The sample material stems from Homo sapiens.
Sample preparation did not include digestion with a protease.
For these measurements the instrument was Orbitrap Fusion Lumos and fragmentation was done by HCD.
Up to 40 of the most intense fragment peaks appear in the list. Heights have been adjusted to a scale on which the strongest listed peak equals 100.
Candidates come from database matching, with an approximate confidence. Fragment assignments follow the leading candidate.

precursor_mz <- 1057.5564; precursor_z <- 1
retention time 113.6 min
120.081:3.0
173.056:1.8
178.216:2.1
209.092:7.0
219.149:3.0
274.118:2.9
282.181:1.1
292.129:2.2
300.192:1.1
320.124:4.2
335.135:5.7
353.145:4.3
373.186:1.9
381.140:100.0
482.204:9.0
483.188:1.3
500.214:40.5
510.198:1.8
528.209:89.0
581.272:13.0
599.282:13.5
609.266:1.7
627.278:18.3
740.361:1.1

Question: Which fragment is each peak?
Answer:
  381.14 b4
  528.21 b5
  500.21 a5
  627.28 b6
  599.28 a6
  209.09 b2
  353.15 a4
  320.12 GDF internal
  120.08 immonium F
  510.20 b5-18
  173.06 GD internal
  609.27 b6-18
  740.36 b7
  300.19 y3-18

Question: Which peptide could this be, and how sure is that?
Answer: [Gln->pyro-Glu]-QPGDFVLSVL
Reliability: 0.99